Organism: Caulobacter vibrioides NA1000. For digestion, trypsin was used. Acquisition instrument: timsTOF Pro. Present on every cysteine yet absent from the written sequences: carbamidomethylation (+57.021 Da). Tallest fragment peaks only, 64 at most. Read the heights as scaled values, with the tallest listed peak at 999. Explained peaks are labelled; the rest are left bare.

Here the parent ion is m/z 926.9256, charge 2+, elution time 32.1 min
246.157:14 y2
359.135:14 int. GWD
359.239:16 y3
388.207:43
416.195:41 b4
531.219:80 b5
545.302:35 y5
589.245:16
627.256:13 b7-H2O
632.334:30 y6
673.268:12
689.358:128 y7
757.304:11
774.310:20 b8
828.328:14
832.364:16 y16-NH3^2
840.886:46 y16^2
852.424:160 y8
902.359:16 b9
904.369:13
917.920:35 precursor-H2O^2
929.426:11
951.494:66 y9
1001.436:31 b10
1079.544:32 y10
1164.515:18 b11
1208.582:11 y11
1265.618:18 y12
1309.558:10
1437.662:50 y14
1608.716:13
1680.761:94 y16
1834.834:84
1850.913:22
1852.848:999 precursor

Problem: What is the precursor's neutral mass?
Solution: The neutral mass is 1851.837 Da, from (m/z − 1.00728) × 2.

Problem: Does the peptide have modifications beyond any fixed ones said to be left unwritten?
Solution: No, none.

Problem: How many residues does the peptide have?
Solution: The peptide has 18 residues.

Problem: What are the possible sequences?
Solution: TAGWDGGEQVYGSADIAR
Confidence: 0.99
Also possible: nothing close